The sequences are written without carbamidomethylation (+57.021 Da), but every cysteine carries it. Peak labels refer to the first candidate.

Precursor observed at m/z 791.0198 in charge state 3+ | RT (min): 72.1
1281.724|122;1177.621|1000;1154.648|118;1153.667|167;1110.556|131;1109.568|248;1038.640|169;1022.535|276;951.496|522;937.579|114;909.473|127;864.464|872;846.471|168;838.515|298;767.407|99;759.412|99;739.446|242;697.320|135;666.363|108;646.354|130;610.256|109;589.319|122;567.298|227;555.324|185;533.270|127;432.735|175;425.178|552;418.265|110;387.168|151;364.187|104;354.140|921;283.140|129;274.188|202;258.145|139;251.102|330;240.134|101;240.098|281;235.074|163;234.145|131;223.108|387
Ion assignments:
ion	m/z
y7	864.46
y8	951.50
a2	223.11
b2	251.10
y9	1022.54
y10	1109.57
y4	567.30
y7^2	432.74
b6	697.32
y5	666.36
b3	364.19
y6	767.41
Peptide: SYLSM(+15.99)VGSCCTSASPTVCFLK
Chance of being right: 99%
Modifications: oxidation on M5
Precursor error: +0.5 ppm
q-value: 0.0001
Protein: Vitamin D-binding protein (GC, P02774)
Protein's organism: Homo sapiens
Residues the ladder does not order: S1-Y2, S4-V6, G7-T11, C18-K21

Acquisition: The biological material was derived from Homo sapiens. Experimental condition: material: depleted plasma; treatment: adalimumab; clinical group: axial spondyloarthritis, responder. For digestion, trypsin was used. Source instrument: Q Exactive HF.